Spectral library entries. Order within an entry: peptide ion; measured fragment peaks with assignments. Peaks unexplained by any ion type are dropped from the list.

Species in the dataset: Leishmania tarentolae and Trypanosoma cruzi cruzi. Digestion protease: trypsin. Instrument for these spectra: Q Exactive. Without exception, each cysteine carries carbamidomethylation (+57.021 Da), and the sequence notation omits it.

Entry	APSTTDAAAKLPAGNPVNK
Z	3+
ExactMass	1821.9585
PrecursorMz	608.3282
m/z: 129.102 Int.: 93 = y1-H2O
m/z: 141.102 Int.: 47 = a2
m/z: 147.113 Int.: 10 = y1
m/z: 157.097 Int.: 9 = internal PS-CO
m/z: 167.082 Int.: 4 = internal PS-H2O
m/z: 169.097 Int.: 31 = b2
m/z: 185.092 Int.: 10 = internal PS
m/z: 189.087 Int.: 3 = internal ST
m/z: 200.139 Int.: 10 = internal AK
m/z: 226.118 Int.: 8 = internal PAG
m/z: 238.119 Int.: 3 = b3-H2O
m/z: 244.129 Int.: 6 = y2-NH3
m/z: 256.129 Int.: 6 = b3
m/z: 261.156 Int.: 23 = y2
m/z: 268.130 Int.: 5 = internal PST-H2O
m/z: 286.141 Int.: 3 = internal PST
m/z: 311.172 Int.: 5 = internal NPV
m/z: 339.166 Int.: 3 = b4-H2O
m/z: 340.161 Int.: 9 = internal PAGN
m/z: 359.156 Int.: 3 = internal TDAA
m/z: 457.278 Int.: 24 = y4
m/z: 502.214 Int.: 8 = internal PSTTD
m/z: 536.282 Int.: 6 = internal PAGNPV
m/z: 555.241 Int.: 4 = b6-H2O
m/z: 571.322 Int.: 4 = y5
m/z: 573.251 Int.: 6 = b6
m/z: 626.279 Int.: 4 = b7-H2O
m/z: 628.338 Int.: 12 = y6
m/z: 644.287 Int.: 8 = b7
m/z: 697.317 Int.: 5 = b8-H2O
m/z: 699.379 Int.: 13 = y7
m/z: 715.326 Int.: 10 = b8
m/z: 779.404 Int.: 5 = y8-NH3
m/z: 786.366 Int.: 6 = b9
m/z: 796.431 Int.: 100 = y8
m/z: 827.946 Int.: 3 = y17^2
m/z: 909.515 Int.: 16 = y9
m/z: 1027.543 Int.: 6 = b11
m/z: 1037.614 Int.: 5 = y10
m/z: 1108.641 Int.: 3 = y11
//
Match confidence: 0.98

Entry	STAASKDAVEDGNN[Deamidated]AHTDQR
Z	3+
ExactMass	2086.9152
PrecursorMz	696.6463
m/z: 159.077 Int.: 4 = internal AS
m/z: 161.092 Int.: 12 = a2
m/z: 171.077 Int.: 25 = b2-H2O
m/z: 171.113 Int.: 3 = internal AV
m/z: 175.120 Int.: 7 = y1
m/z: 189.087 Int.: 20 = b2
m/z: 198.124 Int.: 3 = internal SK-H2O
m/z: 209.104 Int.: 3 = internal AH
m/z: 216.135 Int.: 9 = internal SK
m/z: 242.114 Int.: 34 = b3-H2O
m/z: 244.130 Int.: 3 = internal KD
m/z: 260.124 Int.: 18 = b3
m/z: 303.178 Int.: 100 = y2
m/z: 313.150 Int.: 5 = b4-H2O
m/z: 328.659 Int.: 4 = y5^2
m/z: 331.162 Int.: 10 = b4
m/z: 354.139 Int.: 5 = internal HTD
m/z: 364.176 Int.: 5 = y6^2
m/z: 400.183 Int.: 4 = b5-H2O
m/z: 402.197 Int.: 6 = internal ASKD
m/z: 418.202 Int.: 9 = y3
m/z: 421.696 Int.: 4 = y7^2
m/z: 425.178 Int.: 5 = internal N[Deamidated]AHT
m/z: 478.717 Int.: 4 = y8^2
m/z: 507.226 Int.: 7 = y9^2
m/z: 519.255 Int.: 17 = y4
m/z: 656.312 Int.: 21 = y5
m/z: 661.316 Int.: 6 = b7
m/z: 727.350 Int.: 8 = y6
m/z: 732.353 Int.: 6 = b8
m/z: 831.421 Int.: 9 = b9
m/z: 842.379 Int.: 6 = y7
m/z: 1013.442 Int.: 8 = y9
m/z: 1075.492 Int.: 6 = b11
m/z: 1240.482 Int.: 5 = y11-NH3
m/z: 1257.518 Int.: 6 = y11
//
Match confidence: 0.98